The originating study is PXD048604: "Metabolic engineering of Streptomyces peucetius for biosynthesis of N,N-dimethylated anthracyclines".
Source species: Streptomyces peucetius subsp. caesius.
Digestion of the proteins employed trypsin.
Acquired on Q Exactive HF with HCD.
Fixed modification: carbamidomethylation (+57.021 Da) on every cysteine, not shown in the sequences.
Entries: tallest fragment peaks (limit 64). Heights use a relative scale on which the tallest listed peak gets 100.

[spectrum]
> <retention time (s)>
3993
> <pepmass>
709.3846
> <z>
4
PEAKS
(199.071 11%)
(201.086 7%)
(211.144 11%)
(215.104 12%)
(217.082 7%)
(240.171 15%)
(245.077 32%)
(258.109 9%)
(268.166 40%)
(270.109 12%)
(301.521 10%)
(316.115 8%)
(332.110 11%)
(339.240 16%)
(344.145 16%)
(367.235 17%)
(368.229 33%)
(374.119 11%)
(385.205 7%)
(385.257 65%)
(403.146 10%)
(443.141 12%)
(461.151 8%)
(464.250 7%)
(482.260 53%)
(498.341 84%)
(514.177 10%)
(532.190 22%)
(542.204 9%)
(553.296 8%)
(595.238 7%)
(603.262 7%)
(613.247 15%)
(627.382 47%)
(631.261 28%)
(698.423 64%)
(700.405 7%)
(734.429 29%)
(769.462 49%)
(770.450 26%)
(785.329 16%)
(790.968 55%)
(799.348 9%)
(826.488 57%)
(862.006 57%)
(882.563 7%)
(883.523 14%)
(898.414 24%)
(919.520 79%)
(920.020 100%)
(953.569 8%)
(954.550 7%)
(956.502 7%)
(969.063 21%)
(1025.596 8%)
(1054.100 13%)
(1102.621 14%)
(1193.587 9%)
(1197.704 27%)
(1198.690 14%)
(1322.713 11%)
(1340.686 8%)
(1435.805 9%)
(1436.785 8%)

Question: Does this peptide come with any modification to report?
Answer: No modifications to list.

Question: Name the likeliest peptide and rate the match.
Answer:
  ASEDEVPGLVDAAINRPFALAAELPLR, probability 99%

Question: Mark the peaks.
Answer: 199.07 = int. SE-H2O, 201.09 = int. AE, 211.14 = int. LP, 215.10 = int. VD, 217.08 = int. SE, 245.08 = int. ED, 258.11 = int. DAA, 268.17 = int. PGL, 270.11 = b3-H2O, 332.11 = int. SED, 344.15 = int. DEV, 367.24 = int. VPGL, 368.23 = y3-NH3, 374.12 = int. EDE, 385.26 = y3, 403.15 = b4, 461.15 = int. SEDE, 482.26 = int. PGLVD, 498.34 = y4, 514.18 = b5-H2O, 532.19 = b5, 553.30 = int. PGLVDA, 603.26 = a6, 613.25 = b6-H2O, 627.38 = y5, 631.26 = b6, 698.42 = y6, 734.43 = y13++, 769.46 = y7, 785.33 = b8, 790.97 = y14++, 826.49 = y15++, 862.01 = y16++, 898.41 = b9, 919.52 = y17++, 920.02 = y17++ isotope, 953.57 = y9, 969.06 = y18++, 1025.60 = y19++, 1054.10 = y20++, 1102.62 = y21++, 1197.70 = y11

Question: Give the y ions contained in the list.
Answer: y3, y4, y5, y6, y7, y9, y11, y13, y14, y15, y16, y17, y18, y19, y20 and y21.